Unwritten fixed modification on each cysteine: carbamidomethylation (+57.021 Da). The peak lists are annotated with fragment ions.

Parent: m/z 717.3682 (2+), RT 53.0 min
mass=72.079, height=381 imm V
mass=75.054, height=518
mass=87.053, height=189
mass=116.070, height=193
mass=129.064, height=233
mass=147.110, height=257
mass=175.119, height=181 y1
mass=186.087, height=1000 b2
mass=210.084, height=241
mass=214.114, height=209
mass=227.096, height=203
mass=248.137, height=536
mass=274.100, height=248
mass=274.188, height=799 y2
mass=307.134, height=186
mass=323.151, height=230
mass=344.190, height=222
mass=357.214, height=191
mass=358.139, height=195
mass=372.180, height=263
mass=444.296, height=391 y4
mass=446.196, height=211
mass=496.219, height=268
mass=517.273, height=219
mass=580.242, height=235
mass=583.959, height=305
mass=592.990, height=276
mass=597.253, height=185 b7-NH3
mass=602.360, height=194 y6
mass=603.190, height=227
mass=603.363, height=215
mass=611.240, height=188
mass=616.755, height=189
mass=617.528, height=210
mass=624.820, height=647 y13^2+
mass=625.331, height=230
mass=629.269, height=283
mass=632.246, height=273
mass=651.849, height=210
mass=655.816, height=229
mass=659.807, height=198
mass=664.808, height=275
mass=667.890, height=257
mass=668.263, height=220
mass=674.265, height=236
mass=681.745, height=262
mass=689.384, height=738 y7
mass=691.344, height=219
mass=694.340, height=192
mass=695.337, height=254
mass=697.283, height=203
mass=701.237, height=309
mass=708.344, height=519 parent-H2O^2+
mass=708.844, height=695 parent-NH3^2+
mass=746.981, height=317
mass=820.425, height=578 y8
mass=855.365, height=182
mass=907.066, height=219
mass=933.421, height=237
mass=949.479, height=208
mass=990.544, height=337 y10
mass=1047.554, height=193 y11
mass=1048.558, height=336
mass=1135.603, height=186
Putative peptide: GQNSGGLMSSAGLVR, 99%
PTMs: none
Elemental formula: C57H100N20O21S
Monoisotopic mass: 1432.7093 Da
Explained intensity: 36%
Source protein: Preprotein translocase subunit SecG (secG, I3R1M8)
Position in protein: 4-18
Species: Haloferax mediterranei
Residues whose order the peaks leave open: G1-Q2, N3-S4, G6-L7, S10-A11, G12-L13

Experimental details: Sample: Haloferax mediterranei ATCC 33500. Recorded for this sample: strain: R-4 (ATCC 33500); material: membrane fraction (detergent micelles); genotype: wild type; treatment: anaerobic with 50 mM nitrate (denitrifying); time: 6 days anaerobic incubation; medium: 20% salt water with 0.5% yeast extract; extract: Triton X-100 solubilised membrane proteins; method: reversed-phase peptide LC, positive ESI QTOF, Auto MS/MS. Enzyme: trypsin. Precursors were fragmented using CID.